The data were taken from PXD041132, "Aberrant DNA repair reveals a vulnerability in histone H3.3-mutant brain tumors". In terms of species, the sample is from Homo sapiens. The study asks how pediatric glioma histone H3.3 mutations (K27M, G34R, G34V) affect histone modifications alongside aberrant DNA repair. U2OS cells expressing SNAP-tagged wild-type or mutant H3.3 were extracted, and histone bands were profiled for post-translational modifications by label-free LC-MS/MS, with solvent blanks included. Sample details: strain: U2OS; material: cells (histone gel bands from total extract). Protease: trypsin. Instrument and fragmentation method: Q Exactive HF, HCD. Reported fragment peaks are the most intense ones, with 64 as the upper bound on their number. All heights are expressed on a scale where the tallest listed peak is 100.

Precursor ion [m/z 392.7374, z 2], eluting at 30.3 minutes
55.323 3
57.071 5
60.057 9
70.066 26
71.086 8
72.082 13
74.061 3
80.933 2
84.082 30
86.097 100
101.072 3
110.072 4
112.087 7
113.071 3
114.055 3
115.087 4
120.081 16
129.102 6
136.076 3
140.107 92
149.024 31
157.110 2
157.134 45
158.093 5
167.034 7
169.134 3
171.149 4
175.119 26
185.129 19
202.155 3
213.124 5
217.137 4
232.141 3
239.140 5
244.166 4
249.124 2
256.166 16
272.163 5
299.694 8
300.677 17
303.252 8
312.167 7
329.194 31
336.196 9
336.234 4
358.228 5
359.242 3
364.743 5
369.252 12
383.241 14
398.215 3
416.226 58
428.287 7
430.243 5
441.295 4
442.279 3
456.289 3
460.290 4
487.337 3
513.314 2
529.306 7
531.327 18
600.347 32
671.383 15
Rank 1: LAK[Propionyl]SPGR
ID confidence: fairly high
Formula: C34H61N11O10; Mass error: -0.1 ppm; Explained intensity: 54%; Backbone bonds with an ion: 6 of 6; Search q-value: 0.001; Species: Homo sapiens
Fragment assignments: 175.119 (y1), 232.141 (y2), 329.194 (y3), 416.226 (y4), 600.347 (y5), 300.677 (y5²⁺), 671.383 (y6), 336.196 (y6²⁺), 185.129 (b2), 369.252 (b3), 157.110 (y1-H2O), 158.093 (y1-NH3), 312.167 (y3-NH3), 398.215 (y4-H2O), 157.134 (a2), 244.166 (int K[Propionyl]S-CO), 256.166 (int AK[Propionyl]), 272.163 (int K[Propionyl]S), 70.066 (Imm-P), 86.097 (Imm-L/I), 112.087 (Imm-R-NH3)